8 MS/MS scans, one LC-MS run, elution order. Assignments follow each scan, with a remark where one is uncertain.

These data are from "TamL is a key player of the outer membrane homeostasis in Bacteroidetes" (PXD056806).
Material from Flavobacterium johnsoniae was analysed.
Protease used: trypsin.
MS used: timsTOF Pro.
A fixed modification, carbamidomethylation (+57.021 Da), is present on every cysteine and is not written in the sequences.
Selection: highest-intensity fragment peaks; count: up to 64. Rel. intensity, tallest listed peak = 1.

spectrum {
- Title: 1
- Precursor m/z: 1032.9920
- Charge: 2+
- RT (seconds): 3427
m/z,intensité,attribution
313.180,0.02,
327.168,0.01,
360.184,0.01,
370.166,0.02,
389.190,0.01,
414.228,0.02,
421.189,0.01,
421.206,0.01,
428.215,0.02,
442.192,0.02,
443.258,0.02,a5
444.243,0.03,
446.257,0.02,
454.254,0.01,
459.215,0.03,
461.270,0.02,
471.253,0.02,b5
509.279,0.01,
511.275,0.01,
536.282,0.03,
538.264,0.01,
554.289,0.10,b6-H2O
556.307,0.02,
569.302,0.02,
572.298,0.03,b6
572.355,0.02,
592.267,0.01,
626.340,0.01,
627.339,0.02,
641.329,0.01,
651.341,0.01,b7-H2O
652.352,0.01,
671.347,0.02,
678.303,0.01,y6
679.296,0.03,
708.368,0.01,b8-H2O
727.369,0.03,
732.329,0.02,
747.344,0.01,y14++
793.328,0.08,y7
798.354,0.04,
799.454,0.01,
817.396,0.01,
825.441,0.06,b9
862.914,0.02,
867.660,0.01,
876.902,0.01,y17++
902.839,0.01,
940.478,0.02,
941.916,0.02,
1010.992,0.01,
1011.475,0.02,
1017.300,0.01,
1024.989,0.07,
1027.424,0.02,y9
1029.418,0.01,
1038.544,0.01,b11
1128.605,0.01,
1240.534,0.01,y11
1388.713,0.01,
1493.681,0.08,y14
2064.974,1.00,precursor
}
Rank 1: ALQGTTPGVNVSFN[Deamidated]SGNMNR, probability 55% / ALQGTTPGVNVSFNSGNMN[Deamidated]R, probability 30% / ALQGTTPGVNVSFNSGN[Deamidated]MNR, probability 5%

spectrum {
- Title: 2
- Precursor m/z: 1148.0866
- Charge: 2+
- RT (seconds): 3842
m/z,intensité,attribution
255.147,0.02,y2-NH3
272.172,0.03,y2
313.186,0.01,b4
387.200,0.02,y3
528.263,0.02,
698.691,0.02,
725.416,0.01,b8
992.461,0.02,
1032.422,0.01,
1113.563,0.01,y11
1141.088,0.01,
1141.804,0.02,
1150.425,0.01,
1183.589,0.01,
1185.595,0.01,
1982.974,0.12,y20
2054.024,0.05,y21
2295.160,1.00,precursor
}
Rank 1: AGIAPLTTDGVN[Deamidated]ASAGGVQINDPR, probability 30% / AGIAPLTTDGVNASAGGVQIN[Deamidated]DPR, probability 25% / AGIAPLTTDGVNASAGGVQ[Deamidated]INDPR, probability 10%

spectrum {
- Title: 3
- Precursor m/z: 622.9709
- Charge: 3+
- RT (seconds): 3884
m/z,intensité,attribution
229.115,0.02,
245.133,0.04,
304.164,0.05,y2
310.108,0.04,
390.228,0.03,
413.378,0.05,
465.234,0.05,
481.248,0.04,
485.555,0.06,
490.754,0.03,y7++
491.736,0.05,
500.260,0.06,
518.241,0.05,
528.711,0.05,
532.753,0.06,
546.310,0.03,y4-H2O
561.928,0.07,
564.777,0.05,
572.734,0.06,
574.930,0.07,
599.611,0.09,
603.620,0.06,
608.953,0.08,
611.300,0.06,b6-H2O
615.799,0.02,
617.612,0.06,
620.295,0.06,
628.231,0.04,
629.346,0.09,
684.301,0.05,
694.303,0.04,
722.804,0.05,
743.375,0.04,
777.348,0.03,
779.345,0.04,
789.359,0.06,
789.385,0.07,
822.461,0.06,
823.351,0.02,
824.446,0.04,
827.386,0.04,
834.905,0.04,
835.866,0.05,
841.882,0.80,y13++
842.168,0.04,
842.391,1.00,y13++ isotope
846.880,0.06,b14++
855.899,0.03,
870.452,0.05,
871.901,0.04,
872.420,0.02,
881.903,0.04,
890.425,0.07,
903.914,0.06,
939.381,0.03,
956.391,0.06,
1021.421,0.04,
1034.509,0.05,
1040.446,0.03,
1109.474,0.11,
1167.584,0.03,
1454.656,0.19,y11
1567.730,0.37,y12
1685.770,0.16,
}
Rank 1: AIDLSEEERD[Dehydrated]YFLER, probability 30% / AIDLSEEERDYFLE[Dehydrated]R, probability 15% / AIDLSEEE[Dehydrated]RDYFLER, probability 10% / AIDLSEE[Dehydrated]ERDYFLER, probability 10%

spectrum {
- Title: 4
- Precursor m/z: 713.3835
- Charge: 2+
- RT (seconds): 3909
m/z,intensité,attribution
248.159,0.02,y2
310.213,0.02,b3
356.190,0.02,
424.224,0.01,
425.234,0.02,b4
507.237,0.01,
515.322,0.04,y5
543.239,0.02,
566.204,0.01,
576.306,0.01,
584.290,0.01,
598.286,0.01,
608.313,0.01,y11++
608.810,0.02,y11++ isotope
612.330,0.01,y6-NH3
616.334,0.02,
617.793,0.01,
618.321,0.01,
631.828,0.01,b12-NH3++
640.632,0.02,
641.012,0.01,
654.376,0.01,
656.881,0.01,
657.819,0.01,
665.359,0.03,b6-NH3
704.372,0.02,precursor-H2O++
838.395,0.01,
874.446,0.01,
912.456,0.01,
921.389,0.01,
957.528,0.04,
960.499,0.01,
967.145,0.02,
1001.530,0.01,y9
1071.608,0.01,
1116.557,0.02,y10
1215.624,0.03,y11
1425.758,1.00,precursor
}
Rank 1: PLVDKEDNPGLTK, probability 85%

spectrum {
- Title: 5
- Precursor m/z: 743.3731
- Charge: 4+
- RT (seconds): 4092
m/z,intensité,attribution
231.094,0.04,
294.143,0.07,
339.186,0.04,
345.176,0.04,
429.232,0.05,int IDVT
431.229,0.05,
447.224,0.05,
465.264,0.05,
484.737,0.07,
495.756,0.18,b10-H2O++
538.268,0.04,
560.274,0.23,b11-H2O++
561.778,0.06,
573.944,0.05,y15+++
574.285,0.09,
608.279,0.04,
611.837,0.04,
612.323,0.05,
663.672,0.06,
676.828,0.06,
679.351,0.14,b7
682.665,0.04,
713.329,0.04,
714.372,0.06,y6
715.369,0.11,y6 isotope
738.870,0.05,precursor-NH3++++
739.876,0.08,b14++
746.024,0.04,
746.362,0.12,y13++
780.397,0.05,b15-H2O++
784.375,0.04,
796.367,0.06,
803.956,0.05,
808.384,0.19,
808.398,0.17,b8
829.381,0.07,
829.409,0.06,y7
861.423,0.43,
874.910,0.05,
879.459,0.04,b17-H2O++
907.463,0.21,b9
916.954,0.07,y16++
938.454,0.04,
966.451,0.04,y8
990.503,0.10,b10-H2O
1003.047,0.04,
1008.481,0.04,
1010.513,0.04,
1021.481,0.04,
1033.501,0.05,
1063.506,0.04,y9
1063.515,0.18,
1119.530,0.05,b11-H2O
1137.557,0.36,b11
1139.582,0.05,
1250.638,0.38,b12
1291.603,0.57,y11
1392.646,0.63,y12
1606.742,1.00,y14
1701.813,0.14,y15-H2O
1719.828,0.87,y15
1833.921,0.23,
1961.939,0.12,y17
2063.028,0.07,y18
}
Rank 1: SIHNGGIEVTEIIDVTPMPHN[Deamidated]GCRPPK selected as M+1, probability 90%

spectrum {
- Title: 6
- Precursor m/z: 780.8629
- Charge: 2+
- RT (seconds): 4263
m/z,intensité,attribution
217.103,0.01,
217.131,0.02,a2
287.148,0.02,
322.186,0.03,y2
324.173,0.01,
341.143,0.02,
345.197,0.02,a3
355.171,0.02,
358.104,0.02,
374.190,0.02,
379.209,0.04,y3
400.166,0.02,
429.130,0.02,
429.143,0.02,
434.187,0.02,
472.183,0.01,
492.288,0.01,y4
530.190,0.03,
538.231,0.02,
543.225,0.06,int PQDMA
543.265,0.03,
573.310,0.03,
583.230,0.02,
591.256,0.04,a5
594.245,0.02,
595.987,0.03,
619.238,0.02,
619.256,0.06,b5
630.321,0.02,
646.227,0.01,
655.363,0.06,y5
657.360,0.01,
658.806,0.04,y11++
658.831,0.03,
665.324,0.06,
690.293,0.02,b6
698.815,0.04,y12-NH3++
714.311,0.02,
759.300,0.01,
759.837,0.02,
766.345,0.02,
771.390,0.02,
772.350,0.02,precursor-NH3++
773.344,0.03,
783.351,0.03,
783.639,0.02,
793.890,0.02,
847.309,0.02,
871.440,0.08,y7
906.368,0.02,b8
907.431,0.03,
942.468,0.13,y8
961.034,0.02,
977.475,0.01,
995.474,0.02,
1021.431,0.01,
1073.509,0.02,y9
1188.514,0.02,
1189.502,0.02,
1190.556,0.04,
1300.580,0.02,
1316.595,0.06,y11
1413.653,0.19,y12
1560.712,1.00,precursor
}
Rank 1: FPQDMATDYIGFR, probability 99%

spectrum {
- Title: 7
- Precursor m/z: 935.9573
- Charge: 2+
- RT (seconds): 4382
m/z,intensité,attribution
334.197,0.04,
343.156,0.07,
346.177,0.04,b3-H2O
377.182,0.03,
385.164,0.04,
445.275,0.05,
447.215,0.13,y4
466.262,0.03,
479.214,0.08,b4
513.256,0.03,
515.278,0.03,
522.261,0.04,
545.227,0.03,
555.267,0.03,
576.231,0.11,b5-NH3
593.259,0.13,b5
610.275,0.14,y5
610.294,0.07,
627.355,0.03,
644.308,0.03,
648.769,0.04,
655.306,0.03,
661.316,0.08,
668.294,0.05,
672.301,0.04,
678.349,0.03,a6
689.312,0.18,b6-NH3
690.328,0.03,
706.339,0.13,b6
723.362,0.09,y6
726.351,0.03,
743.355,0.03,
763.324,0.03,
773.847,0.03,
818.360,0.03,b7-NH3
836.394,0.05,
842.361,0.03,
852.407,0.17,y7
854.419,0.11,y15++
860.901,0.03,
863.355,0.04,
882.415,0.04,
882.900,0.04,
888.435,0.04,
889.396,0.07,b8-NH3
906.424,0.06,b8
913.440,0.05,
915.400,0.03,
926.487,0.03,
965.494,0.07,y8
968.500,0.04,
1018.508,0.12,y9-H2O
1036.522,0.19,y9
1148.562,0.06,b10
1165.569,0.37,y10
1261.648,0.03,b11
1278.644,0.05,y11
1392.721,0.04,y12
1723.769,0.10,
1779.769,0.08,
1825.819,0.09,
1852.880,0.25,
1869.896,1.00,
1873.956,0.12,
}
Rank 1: YSLDNIEAIELYN[Deamidated]GQK, probability 80% / YSLDNIEAIELYNGQ[Deamidated]K, probability 15%

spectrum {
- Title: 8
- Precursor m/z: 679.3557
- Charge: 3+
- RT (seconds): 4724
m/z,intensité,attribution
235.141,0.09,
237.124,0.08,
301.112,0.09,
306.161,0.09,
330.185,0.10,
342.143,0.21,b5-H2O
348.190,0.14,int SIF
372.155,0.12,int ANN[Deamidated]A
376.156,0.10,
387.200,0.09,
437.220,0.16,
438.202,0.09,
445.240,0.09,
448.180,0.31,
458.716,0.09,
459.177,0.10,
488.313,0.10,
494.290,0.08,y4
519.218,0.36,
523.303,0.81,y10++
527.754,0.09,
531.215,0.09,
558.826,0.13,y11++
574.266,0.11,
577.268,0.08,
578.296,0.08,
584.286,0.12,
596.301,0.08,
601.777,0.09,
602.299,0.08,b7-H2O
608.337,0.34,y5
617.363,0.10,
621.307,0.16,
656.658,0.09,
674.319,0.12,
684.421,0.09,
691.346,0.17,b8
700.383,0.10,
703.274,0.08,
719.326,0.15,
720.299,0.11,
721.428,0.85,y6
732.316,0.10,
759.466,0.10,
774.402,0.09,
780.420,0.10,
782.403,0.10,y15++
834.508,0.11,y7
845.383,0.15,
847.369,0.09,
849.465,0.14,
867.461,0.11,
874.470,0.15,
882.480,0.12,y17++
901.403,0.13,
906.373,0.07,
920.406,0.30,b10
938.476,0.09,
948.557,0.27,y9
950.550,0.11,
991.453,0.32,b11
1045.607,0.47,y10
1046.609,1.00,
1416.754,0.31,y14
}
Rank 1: GGSASIFANN[Deamidated]APGGIINFISK, probability 65% / GGSASIFAN[Deamidated]NAPGGIINFISK, probability 35%